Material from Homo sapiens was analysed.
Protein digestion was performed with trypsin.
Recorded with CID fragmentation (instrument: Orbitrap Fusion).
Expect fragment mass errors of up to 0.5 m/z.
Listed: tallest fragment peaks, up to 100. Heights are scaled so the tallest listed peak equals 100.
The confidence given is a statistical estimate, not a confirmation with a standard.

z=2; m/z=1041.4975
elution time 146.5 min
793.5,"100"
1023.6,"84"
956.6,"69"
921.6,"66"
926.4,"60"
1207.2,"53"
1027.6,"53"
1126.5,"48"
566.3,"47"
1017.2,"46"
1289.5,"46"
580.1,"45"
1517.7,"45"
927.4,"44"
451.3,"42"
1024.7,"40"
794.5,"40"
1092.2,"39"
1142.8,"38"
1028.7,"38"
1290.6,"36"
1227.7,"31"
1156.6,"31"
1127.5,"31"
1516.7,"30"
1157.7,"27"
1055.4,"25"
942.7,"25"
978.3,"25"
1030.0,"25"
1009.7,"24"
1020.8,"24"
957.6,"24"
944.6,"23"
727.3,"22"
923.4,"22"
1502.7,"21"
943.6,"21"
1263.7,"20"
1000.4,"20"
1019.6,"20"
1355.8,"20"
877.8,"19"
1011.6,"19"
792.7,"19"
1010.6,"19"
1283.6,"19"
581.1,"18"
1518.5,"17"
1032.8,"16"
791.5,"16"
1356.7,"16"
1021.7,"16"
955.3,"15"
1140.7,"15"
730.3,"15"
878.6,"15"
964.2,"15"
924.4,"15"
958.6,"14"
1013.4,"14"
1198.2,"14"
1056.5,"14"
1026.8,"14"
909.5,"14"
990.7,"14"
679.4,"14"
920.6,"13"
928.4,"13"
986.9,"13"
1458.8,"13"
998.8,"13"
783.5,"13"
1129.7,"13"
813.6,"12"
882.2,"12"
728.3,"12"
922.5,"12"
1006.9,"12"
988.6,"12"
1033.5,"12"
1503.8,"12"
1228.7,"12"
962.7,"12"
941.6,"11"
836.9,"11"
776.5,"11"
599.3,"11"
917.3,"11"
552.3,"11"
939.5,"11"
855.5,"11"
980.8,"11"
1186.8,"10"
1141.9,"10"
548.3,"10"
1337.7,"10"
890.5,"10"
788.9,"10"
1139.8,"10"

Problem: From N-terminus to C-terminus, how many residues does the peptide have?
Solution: Number of residues: 14.

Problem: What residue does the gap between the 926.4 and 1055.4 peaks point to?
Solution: The step is 129.0; glutamate (E) has residue mass 129.0 and matches it.

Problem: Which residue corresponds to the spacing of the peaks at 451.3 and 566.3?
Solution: The peaks are 115.0 apart, matching aspartate (D) with residue mass 115.0.

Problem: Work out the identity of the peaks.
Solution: 451.3 is y_1 +K(tmtpro); 566.3 is y_2 +D; 679.4 is y_3 +L; 793.5 is y_4 +N; 956.6 is y_5 +Y; 1027.6 is y_6 +A; 1156.6 is y_7 +E; 1227.7 is y_8 +A; 1355.8 is y_9 +Q; 1502.7 is y_10 +F; 890.5 is y_12^2 +NY; 580.1 is b_4; 727.3 is b_5 +F; 855.5 is b_6 +Q; 926.4 is b_7 +A; 1055.4 is b_8 +E; 1126.5 is b_9 +A; 1289.5 is b_10 +Y; 1516.7 is b_12 +NL; 548.3 is y_2-18; 939.5 is y_5-17; 1337.7 is y_9-18; 552.3 is a_4; 581.1 is b_4 M+1; 728.3 is b_5 M+1; 794.5 is y_4 M+1; 927.4 is b_7 M+1; 957.6 is y_5 M+1; 1028.7 is y_6 M+1; 1056.5 is b_8 M+1; 1127.5 is b_9 M+1; 1157.7 is y_7 M+1; 1228.7 is y_8 M+1; 1290.6 is b_10 M+1; 1356.7 is y_9 M+1; 1503.8 is y_10 M+1

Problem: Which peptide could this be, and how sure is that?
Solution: (ac)-MENYFQAEAYNLDK(tmtpro)
Certainty: 99%